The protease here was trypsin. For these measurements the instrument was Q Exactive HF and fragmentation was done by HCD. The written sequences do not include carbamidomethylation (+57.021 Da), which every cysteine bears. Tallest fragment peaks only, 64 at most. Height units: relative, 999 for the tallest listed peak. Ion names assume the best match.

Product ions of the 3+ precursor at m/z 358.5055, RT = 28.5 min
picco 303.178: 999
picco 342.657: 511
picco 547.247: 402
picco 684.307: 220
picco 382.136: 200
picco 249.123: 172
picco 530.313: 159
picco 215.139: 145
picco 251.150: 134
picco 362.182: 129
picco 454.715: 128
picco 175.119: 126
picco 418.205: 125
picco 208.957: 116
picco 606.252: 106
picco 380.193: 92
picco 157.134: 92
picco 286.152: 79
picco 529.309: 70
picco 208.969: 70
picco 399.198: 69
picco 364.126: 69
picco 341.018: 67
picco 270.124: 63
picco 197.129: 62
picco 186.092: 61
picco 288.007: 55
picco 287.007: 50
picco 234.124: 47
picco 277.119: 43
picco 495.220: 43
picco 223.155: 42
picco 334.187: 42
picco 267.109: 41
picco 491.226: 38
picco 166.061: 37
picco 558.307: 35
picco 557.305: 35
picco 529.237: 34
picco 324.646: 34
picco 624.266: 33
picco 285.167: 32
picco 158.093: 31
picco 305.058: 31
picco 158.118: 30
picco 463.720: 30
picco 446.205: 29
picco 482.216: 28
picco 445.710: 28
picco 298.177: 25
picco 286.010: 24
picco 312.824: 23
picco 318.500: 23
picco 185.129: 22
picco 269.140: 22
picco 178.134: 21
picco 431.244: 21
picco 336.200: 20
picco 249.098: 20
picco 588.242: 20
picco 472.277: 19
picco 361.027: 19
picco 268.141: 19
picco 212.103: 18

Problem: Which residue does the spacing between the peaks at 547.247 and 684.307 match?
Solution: Gap 137.060: histidine (H), residue mass 137.059.

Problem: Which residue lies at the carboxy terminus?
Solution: That is arginine (R).

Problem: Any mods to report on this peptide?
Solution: No modification to report.

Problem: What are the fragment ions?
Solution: {"175.119": "y1 +R", "303.178": "y2 +Q", "418.205": "y3 +D", "547.247": "y4 +E", "684.307": "y5 +H", "342.657": "y5(2+)", "399.198": "y6(2+) +L", "463.720": "y7(2+) +E", "277.119": "b2 +FE", "158.093": "y1-NH3", "285.167": "y2-H2O", "286.152": "y2-NH3", "529.237": "y4-H2O", "454.715": "y7-H2O(2+)", "249.123": "a2", "223.155": "int LH-CO", "249.098": "int HE-H2O", "251.150": "int LH", "267.109": "int HE", "362.182": "int ELH-H2O", "364.126": "int HED-H2O", "380.193": "int ELH", "382.136": "int HED", "495.220": "int LHED"}

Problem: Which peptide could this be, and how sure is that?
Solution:
- FELHEDQR	0.99

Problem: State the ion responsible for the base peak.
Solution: m/z 303.178 is labelled y2, which refers to the last 2 residues (QR), charge 1+.

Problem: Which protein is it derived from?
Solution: Meteorin (Metrn, Q8C1Q4), residues 146 to 153.